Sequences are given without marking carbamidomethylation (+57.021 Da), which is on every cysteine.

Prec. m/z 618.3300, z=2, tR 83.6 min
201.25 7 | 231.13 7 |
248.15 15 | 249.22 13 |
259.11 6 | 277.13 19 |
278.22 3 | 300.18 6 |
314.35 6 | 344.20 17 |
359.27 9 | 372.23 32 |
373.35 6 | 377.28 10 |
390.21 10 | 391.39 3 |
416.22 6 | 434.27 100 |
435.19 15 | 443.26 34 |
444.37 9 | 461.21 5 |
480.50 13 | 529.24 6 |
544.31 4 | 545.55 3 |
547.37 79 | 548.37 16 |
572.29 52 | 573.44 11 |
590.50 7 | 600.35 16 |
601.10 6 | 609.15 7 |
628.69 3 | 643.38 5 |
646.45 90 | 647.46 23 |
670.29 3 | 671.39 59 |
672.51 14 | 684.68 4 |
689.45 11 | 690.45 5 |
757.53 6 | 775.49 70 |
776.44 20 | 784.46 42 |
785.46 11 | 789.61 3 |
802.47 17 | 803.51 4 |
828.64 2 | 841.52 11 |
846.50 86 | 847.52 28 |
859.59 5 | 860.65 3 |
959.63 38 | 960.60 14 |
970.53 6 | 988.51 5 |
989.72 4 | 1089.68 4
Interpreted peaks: y2 (248.15), y3 (377.28), y4 (434.27), y5 (547.37), y6 (646.45), y7 (775.49), y8 (846.50), y9 (959.63), y9^2+ (480.50), b2 (277.13), b3 (390.21), b4 (461.21), b6 (689.45), b7 (802.47), b8 (859.59), b9 (988.51), y2-NH3 (231.13), y3-H2O (359.27), y4-H2O (416.22), y5-H2O (529.24), y7-H2O (757.53), y8-H2O (828.64), b2-H2O (259.11), b3-H2O (372.23), b4-H2O (443.26), b5-H2O (572.29), b6-H2O (671.39), b7-H2O (784.46), b8-H2O (841.52), b9-H2O (970.53), b3-H2O iso1 (373.35), b3 iso1 (391.39), y4 iso1 (435.19), b4-H2O iso1 (444.37), y5 iso1 (548.37), b5-H2O iso1 (573.44), y6 iso1 (647.46), b6-H2O iso1 (672.51), b6 iso1 (690.45), y7 iso1 (776.44), b7-H2O iso1 (785.46), b7 iso1 (803.51), y8 iso1 (847.52), b8 iso1 (860.65), y9 iso1 (960.60)
Likeliest peptide: EFIAEVIGETK
Probability correct: 99%
Close rivals: none found
Monoisotopic mass: 1234.6445 Da | Mass error: +0.8 ppm | Intensity explained: 89% | Source protein: Spore coat protein E (HNR31_003393, A0A7V9Z9J1) | Protein's organism: Thermaerobacillus caldiproteolyticus | Precursor neutral mass: 1234.645 Da | Residues whose order the peaks leave open: E1-F2, T10-K11

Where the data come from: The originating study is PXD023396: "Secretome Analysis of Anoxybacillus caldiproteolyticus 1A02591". The sample derives from Thermaerobacillus caldiproteolyticus. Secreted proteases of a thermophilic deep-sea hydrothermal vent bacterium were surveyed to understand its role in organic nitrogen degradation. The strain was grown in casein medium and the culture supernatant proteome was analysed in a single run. Experimental condition: strain: 1A02591; material: culture supernatant (secretome); medium: casein medium (0.3% casein, 0.2% yeast extract, artificial seawater, pH 7.5); time: 12 h growth at 55°C; extract: TCA/acetone precipitated proteins, trypsin digest; genome: JAEILW000000000. Proteins were digested with trypsin. Spectra were recorded on LTQ Orbitrap Elite using CID fragmentation. Fragment m/z values are accurate only to about 0.5.